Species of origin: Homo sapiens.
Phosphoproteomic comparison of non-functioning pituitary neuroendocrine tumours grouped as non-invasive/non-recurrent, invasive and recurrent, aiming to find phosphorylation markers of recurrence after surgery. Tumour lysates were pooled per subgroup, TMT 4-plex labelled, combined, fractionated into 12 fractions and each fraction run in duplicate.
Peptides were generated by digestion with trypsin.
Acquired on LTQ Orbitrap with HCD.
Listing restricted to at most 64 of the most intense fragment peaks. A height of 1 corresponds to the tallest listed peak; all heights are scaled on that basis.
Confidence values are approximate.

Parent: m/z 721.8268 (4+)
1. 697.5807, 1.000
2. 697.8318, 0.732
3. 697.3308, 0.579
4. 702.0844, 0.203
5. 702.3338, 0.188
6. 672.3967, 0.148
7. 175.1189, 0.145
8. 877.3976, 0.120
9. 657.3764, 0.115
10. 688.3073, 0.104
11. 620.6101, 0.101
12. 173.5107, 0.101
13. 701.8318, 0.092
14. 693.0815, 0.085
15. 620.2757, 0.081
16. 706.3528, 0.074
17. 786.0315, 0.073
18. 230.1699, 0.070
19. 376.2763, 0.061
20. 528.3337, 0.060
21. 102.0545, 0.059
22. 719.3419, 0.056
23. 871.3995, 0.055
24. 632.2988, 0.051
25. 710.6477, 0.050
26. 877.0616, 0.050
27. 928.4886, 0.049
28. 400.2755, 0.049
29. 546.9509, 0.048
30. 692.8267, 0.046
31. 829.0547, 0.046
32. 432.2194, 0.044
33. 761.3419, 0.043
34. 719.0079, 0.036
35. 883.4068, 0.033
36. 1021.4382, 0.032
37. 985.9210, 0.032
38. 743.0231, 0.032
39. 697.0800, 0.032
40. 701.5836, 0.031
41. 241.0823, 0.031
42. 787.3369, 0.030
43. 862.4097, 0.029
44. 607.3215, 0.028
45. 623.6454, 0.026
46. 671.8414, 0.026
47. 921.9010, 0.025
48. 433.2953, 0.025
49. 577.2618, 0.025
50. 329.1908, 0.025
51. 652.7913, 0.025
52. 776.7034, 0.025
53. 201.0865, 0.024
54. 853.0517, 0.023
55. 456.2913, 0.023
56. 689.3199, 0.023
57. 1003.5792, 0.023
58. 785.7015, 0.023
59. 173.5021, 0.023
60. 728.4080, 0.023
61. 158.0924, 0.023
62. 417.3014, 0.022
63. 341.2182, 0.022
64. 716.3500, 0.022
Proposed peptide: [TMT6plex]-GLQEAAEERES[Phospho]AREEEEAEQER
Estimated probability: 0.99
Could also be: none close
Elemental formula: C109[13C]4H184N34[15N]O51P
Calculated mass: 2883.2723 Da
Error: +2.0 ppm
Explained intensity: 59%
Cleavages seen: 13 of 21
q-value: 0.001
From protein: Neurosecretory protein VGF (VGF, O15240)
Organism: Homo sapiens
Neutral mass: 2883.278 Da
Stretches of unproven order: G1-L2, A6-E7, E8-R9, R13-E16, A18-E19, Q20-E21
Fragment assignments:
Imm-E	102.0545
y1-NH3	158.0924
y1	175.1189
tag ion	230.1699
b2	400.2755
y3	432.2194
b3	528.3337
b9²⁺	607.3215
y5	632.2988
y10²⁺	652.7913
b4	657.3764
b10²⁺	671.8414
y11²⁺	688.3073
p-H3PO4⁴⁺	697.3308
p-H3PO4⁴⁺ 13C	697.5807
p-H3PO4⁴⁺ 13C2	697.8318
b11-H3PO4²⁺	706.3528
b5	728.4080
y6	761.3419
y13-H3PO4²⁺	787.3369
b7	928.4886